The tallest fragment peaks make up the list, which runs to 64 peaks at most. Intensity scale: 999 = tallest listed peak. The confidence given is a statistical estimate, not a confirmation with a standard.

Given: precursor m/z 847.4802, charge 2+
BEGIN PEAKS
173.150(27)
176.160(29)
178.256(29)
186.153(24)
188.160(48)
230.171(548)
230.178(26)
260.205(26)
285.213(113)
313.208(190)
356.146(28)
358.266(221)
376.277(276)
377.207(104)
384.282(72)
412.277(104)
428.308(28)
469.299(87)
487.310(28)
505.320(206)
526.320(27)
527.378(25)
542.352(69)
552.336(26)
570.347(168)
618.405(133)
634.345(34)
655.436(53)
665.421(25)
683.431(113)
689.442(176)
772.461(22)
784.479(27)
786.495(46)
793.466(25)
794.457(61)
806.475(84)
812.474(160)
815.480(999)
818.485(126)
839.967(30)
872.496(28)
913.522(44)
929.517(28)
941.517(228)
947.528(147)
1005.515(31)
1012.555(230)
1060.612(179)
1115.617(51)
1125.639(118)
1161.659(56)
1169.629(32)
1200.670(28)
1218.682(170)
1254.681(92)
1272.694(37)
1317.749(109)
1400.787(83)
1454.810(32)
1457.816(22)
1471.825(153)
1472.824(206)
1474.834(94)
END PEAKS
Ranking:
1. [TMT6plex]-M[Oxidation]VGTIEEAIEK[TMT6plex]	0.99
Modified residues: a TMT 6/10/11-plex tag on the N-terminus, oxidation on M1 and a TMT 6/10/11-plex tag on K11; Molecular formula: C68[13C]8H130N14[15N]2O24S; Calculated mass: 1692.9374 Da; Error: +5.0 ppm; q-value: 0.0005; Source protein: ATP synthase subunit beta (atpD, B8FZ34); Residues: 449-459; Neutral mass: 1692.946 Da
Peak assignments: 376.277: y1+; 505.320: y2+; 618.405: y3+; 689.442: y4+; 818.485: y5+; 947.528: y6+; 1060.612: y7+; 1161.659: y8+; 1218.682: y9+; 1317.749: y10+; 377.207: b1+; 634.345: b4+; 1005.515: b7+; 358.266: y1-H2O+; 487.310: y2-H2O+; 929.517: y6-H2O+; 1200.670: y9-H2O+; 412.277: b2-CH4SO+; 469.299: b3-CH4SO+; 570.347: b4-CH4SO+; 683.431: b5-CH4SO+; 812.474: b6-CH4SO+; 941.517: b7-CH4SO+; 1012.555: b8-CH4SO+; 1125.639: b9-CH4SO+; 1254.681: b10-CH4SO+; 815.480: parent-CH4SO++; 230.171: whole tag

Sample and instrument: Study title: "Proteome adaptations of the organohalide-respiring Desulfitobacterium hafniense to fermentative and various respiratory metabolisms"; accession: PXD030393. Source organism: Desulfitobacterium hafniense DCB-2. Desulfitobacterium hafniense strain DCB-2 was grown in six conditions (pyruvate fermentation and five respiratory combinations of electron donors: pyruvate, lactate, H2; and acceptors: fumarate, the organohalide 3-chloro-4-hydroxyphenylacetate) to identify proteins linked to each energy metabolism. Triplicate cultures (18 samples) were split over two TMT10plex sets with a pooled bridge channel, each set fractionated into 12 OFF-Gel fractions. The sample: strain: DCB-2; material: cells; extract: OFF-Gel peptide fraction; fraction: 02. Digestion protease: trypsin. Instrument = Orbitrap Fusion Lumos; fragmentation = HCD.